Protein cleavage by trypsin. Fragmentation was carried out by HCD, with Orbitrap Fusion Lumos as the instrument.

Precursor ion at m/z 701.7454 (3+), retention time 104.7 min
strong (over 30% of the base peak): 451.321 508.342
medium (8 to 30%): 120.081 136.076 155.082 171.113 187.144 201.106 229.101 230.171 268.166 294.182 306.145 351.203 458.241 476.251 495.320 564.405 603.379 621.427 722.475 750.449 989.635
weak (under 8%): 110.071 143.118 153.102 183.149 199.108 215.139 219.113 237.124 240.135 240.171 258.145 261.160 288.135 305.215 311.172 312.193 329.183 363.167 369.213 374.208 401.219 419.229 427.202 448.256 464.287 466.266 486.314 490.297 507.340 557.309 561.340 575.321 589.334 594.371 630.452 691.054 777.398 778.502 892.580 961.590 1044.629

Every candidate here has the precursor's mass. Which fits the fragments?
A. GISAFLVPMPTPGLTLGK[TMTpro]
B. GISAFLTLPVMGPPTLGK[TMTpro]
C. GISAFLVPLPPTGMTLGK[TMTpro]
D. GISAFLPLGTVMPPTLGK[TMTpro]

Choice A, GISAFLVPMPTPGLTLGK[TMTpro]. Matched b and y fragment ions: 13 for A, 9 for B, 9 for C and 9 for D.

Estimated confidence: 99%
Peak annotations:
ion	m/z
immonium F	120.081
a2	143.118
b2-H2O	153.102
int PG	155.082
b2	171.113
int LT-CO	187.144
int PT	199.108
int PM-CO	201.106
int LT	215.139
int AF	219.113
int PM	229.101
b3-H2O	240.135
b3	258.145
int FL	261.160
int PGL	268.166
int SAF-H2O	288.135
whole tag	305.215
int SAF	306.145
b4-H2O	311.172
b4	329.183
int TPGL	369.213
int ISAF	419.229
int PMPT	427.202
a5	448.256
y1	451.321
b5-H2O	458.241
int PTPGL	466.266
b5	476.251
y7-H2O^2+	486.314
y7^2+	495.320
y2	508.342
a6	561.340
b6	589.334
y9^2+	594.371
y3	621.427
y4	722.475
y6	892.580
y7	989.635